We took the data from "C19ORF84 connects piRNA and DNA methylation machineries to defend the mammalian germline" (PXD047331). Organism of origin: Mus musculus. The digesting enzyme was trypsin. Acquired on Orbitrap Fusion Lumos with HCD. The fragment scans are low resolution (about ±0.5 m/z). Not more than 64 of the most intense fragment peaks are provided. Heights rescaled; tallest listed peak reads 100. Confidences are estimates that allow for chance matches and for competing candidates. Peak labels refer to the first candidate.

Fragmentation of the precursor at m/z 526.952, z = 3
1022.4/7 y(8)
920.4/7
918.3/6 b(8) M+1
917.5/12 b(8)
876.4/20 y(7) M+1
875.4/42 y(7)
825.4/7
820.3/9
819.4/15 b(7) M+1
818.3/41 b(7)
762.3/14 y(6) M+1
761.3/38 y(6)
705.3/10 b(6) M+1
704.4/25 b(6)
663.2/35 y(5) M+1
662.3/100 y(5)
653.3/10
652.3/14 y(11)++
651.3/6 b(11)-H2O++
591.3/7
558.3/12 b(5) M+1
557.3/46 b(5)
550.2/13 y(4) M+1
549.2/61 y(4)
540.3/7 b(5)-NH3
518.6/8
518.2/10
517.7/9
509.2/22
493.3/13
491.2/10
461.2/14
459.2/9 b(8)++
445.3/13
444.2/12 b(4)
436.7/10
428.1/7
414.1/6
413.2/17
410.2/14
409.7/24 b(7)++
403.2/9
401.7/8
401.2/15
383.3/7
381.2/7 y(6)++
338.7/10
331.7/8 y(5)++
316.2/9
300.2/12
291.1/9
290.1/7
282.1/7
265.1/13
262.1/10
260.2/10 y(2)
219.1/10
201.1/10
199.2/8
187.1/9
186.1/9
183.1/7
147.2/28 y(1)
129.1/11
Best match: M(ox)KPALFNVLC(cam)EIK - almost certain, 99%
Formula: C71H119N17O19S2 | Monoisotopic mass: 1577.8310 Da | Cleavages seen: 9 of 12 | Taxon: Mus musculus | Precursor neutral mass: 1577.834 Da | Order not fixed by the main ion series: M1-K2, P3-A4, C10-E11